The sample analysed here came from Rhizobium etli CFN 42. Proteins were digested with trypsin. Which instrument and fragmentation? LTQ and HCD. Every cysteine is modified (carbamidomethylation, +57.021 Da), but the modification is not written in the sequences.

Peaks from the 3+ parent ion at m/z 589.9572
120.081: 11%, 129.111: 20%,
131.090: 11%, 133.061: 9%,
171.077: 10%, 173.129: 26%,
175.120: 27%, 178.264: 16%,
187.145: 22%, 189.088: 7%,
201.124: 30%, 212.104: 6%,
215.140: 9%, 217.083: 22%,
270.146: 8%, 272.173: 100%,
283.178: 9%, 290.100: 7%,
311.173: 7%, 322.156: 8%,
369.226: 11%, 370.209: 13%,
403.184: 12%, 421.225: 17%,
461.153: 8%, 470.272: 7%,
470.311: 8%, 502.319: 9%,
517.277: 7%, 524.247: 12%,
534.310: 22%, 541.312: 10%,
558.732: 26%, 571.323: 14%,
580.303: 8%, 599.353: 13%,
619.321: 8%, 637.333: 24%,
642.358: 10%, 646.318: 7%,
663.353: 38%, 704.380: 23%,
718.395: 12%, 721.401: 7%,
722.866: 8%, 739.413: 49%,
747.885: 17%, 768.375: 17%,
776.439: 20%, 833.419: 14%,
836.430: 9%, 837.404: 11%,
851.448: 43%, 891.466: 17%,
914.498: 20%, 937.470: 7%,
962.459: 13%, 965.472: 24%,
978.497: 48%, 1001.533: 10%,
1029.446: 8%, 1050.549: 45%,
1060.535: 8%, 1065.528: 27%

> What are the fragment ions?
y1: 175.120
b4++: 212.104
PTA internal: 270.146
y2: 272.173
y3: 369.226
y7++: 370.209
y4: 470.272
b5: 524.247
y5: 541.312
b6-H2O: 619.321
b6: 637.333
y6: 642.358
y7-H2O: 721.401
y7: 739.413
b7: 768.375
b9: 1029.446

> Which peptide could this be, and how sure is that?
HGIDTIMCTPTATPPR
Probability correct: 0.99
Not ruled out: none close
Probably co-isolated: LSSDLEIVM(+15.99)R [z=2] - b2 201.124, y2 322.156, b4 403.184, y3 421.225, y4 534.310, y5 663.353, y6 776.439, y7 891.466, y8 978.497, y9 1065.528